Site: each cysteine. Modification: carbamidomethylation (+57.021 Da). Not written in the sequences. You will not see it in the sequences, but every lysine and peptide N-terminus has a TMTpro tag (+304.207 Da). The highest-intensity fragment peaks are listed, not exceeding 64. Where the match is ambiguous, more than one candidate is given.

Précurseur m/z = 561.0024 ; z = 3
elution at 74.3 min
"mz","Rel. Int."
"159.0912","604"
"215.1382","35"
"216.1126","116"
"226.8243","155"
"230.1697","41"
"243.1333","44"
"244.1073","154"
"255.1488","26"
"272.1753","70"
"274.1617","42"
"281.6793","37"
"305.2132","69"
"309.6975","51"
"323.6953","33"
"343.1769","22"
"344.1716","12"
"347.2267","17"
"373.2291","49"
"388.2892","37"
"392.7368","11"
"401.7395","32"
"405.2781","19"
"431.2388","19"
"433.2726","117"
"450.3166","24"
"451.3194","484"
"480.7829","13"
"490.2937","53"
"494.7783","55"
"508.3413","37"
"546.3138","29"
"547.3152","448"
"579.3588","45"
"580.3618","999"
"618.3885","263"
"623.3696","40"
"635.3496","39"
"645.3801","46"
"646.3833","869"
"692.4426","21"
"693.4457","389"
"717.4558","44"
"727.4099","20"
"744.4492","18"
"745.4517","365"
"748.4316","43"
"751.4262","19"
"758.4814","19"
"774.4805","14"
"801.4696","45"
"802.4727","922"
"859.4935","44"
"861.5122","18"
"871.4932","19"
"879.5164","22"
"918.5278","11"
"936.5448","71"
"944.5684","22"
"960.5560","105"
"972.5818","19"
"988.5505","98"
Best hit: QGGVVGWIEK (prob. 99%)
Modifications: only the fixed ones | Formula: C65[13C]14H127N15[15N]4O20 | Calculated monoisotopic mass: 1679.9856 Da | Intensity explained: 84% | Cleavages seen: 9 of 9 | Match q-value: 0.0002 | Taxon: Bdellovibrio bacteriovorus | Measured neutral mass: 1679.985 Da | Residues whose order the peaks leave open: none
Labelled peaks: 159.09 (W immonium) | 215.14 (int IE-CO) | 216.11 (int GW-CO) | 243.13 (int IE) | 244.11 (int GW) | 281.68 (y2-H2O²⁺) | 305.21 (whole tag) | 343.18 (int VGW) | 347.23 (y3²⁺) | 405.28 (a1) | 433.27 (b1) | 451.32 (y1) | 490.29 (b2) | 547.32 (b3) | 580.36 (y2) | 618.39 (a4) | 646.38 (b4) | 693.45 (y3) | 717.46 (a5) | 745.45 (b5) | 774.48 (a6) | 802.47 (b6) | 861.51 (y4-H2O) | 879.52 (y4) | 918.53 (y5-H2O) | 936.54 (y5) | 960.56 (a7) | 988.55 (b7)

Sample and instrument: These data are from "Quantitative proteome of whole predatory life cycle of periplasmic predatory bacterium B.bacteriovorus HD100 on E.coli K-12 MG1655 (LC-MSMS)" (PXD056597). The analysed material came from Bdellovibrio bacteriovorus HD100. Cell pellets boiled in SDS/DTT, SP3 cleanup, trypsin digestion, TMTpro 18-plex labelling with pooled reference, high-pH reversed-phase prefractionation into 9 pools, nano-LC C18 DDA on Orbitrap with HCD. Experimental condition: strain: HD100 and K-12 MG1655; material: cell pellet; genotype: wild type; medium: Ca/HEPES buffer. The enzyme used for digestion was trypsin. The mass spectrometer used for acquisition was Orbitrap Fusion Lumos.